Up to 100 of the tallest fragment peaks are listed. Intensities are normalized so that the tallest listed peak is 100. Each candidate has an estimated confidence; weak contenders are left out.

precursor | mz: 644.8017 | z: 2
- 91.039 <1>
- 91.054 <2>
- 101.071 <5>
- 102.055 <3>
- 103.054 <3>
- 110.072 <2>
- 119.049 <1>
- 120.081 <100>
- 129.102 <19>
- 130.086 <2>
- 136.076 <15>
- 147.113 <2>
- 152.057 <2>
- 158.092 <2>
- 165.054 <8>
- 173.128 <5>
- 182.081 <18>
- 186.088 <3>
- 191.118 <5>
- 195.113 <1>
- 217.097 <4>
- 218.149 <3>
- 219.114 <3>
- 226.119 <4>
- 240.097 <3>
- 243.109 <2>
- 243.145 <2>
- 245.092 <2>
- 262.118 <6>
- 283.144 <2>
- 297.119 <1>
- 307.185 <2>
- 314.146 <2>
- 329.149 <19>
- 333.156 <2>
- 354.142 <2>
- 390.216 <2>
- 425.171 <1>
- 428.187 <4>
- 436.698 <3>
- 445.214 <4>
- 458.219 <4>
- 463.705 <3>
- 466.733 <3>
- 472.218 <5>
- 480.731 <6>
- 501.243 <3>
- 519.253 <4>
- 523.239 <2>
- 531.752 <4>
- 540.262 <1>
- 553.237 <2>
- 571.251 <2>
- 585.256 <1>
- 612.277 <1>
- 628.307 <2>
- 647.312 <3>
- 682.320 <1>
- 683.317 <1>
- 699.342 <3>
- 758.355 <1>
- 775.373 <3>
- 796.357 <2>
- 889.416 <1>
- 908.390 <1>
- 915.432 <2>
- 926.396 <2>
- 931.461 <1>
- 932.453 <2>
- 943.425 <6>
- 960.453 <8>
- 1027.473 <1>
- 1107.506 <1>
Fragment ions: y1 at 182.081, y2 at 329.149, y8 at 1027.473, b2 at 262.118, b3 at 390.216, b4 at 519.253, b5 at 647.312, b6 at 775.373, b7 at 889.416, b7 2+ at 445.214, b8 at 960.453, b8 2+ at 480.731, b9 at 1107.506, b2-NH3 at 245.092, b4-H2O at 501.243, b6-NH3 at 758.355, b7-NH3 2+ at 436.698, b8-NH3 at 943.425, b8-NH3 2+ at 472.218, a8 at 932.453, internal NA-CO at 158.092, internal NA at 186.088, internal AF-CO at 191.118, internal AF at 219.114, internal QN at 243.109, internal NK at 243.145, internal QNA at 314.146, internal NAF at 333.156, immonium Q at 101.071, immonium E at 102.055, immonium F at 120.081, immonium Y at 136.076
Candidates, best first:
- FNKEQQNAFY (confidence 0.99)
Modifications: none
Calculated monoisotopic mass: 1287.5884 Da
Precursor error: +0.3 ppm
Bond coverage: 8 of 9
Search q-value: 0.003
Measured neutral mass: 1287.589 Da

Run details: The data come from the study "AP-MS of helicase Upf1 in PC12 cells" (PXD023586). Sample conditions: organism: Rattus norvegicus; strain: PC12; material: cells; treatment: none (naive); extract: immunoprecipitate, on-bead tryptic digest; mixed pair: Upf1 IP (heavy 18O) and IgG control IP (light 16O). Cleavage enzyme: trypsin. Instrument: Q Exactive (fragmentation by HCD).